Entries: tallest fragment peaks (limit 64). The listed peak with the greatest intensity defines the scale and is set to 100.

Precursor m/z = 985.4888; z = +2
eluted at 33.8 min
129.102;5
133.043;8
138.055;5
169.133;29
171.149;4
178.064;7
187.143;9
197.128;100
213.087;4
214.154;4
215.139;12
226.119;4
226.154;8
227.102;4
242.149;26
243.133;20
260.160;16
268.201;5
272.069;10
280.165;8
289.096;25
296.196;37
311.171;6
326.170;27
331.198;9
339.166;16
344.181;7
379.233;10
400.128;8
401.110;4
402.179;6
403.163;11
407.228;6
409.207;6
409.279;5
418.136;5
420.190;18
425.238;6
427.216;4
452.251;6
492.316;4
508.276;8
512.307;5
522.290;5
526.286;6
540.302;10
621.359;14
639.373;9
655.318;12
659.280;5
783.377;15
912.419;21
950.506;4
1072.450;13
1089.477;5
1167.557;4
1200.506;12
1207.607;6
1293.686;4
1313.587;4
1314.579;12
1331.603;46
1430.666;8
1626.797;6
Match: LTEPVVPKDWQQEC[Carbamidomethyl]QL
Est. probability: 90%
Bonds covered: 7 of 15
Source protein: Lysosomal acid phosphatase (ACP2, P11117)
Location: 357-372
Measured neutral mass: 1968.963 Da
Order not shown by the fragments: L1-T2, P4-V5, P7-Q11, Q12-E13, Q15-L16
Peak identities:
260.160  y2 +QL
420.190  y3 +C[Carbamidomethyl]
1331.603  y10
1430.666  y11 +V
1626.797  y13 +PV
215.139  b2 +LT
344.181  b3 +E
540.302  b5 +PV
639.373  b6 +V
1293.686  b11
242.149  y2-H2O
243.133  y2-NH3
402.179  y3-H2O
403.163  y3-NH3
659.280  y5-H2O
1313.587  y10-H2O
1314.579  y10-NH3
197.128  b2-H2O
326.170  b3-H2O
522.290  b5-H2O
621.359  b6-H2O
187.143  a2
512.307  a5
226.154  int PK
227.102  int EP
289.096  int C[Carbamidomethyl]Q
296.196  int PVV
400.128  int QEC[Carbamidomethyl]-H2O
418.136  int QEC[Carbamidomethyl]
425.238  int EPVV
427.216  int TEPV
655.318  int PKDWQ
783.377  int PKDWQQ
133.043  immonium C(cam)

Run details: Material from Homo sapiens was analysed. Sample conditions: material: urine; clinical group: healthy; extract: protein fraction (ultrafiltration retentate, digested); fraction: fraction 3-5; method: LC-MS/MS, Q Exactive. The technique used to fragment the peptides was HCD.